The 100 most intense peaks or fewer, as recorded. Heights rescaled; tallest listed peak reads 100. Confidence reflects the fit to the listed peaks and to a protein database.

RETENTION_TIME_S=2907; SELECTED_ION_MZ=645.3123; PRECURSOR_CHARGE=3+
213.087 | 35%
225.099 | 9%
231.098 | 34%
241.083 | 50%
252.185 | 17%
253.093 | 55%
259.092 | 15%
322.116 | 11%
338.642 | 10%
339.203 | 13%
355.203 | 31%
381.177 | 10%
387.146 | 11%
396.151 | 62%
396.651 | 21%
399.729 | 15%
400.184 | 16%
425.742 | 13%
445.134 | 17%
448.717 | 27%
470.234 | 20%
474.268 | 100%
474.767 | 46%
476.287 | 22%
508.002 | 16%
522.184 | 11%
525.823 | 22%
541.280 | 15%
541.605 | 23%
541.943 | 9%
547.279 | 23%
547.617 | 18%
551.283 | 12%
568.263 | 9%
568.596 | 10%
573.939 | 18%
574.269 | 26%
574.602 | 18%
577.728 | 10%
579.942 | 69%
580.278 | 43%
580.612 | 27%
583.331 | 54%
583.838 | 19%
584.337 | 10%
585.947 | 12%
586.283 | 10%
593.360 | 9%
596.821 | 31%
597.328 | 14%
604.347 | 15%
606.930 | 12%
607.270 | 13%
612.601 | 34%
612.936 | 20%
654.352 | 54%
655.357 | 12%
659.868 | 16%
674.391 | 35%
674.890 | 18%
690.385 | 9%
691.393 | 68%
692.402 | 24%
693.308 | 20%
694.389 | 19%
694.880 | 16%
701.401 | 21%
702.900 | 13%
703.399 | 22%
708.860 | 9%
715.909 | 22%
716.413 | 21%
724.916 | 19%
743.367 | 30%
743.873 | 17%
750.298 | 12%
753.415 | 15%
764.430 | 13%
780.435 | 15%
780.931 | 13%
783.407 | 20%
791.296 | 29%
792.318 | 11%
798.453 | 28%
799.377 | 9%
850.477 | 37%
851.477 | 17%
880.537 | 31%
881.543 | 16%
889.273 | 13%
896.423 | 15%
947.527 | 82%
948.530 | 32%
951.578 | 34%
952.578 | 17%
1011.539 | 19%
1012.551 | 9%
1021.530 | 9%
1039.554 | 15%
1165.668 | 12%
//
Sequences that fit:
1) EEETS(+79.97)IDVAGK(+4.03)PNEVTK(+4.03) 0.95
Chemical formula: C77H121[2H]8N20O35P
Monoisotopic mass: 1932.9169 Da
Error: -0.9 ppm
Bonds covered: 7 of 16
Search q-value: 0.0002
Organism: Homo sapiens
Measured neutral mass: 1932.915 Da
Peak assignments:
| m/z | ion |
|---|---|
| 252.19 | y(2) +TK(+4.03) |
| 691.39 | y(6) |
| 880.54 | y(8) +GK(+4.03) |
| 951.58 | y(9) +A |
| 476.29 | y(9)++ |
| 525.82 | y(10)++ +V |
| 1165.67 | y(11) +D |
| 583.33 | y(11)++ |
| 259.09 | b(2) +EE |
| 674.39 | y(13)-H3PO4++ |
| 724.92 | y(14)-H3PO4++ |
| 241.08 | b(2)-H2O |
| 231.10 | a(2) |
| 674.89 | y(13)-H3PO4++ M+1 |
| 692.40 | y(6) M+1 |
| 881.54 | y(8) M+1 |
| 952.58 | y(9) M+1 |

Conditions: Material from Homo sapiens was analysed. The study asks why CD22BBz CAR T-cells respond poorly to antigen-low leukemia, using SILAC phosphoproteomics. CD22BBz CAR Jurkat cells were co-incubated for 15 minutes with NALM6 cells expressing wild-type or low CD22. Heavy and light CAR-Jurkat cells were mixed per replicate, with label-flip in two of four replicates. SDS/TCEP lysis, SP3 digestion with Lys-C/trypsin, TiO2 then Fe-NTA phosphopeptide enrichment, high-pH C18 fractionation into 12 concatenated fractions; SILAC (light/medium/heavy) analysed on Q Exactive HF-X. Sample conditions: strain: Jurkat (CD22BBz CAR clone) co-incubated with NALM6; material: cells; time: 15 min co-incubation; extract: phosphopeptides (TiO2 and Fe-NTA enrichment); fraction: high pH fraction 6. The enzyme used for digestion was trypsin. Fragmentation by HCD; spectra measured on Q Exactive HF-X.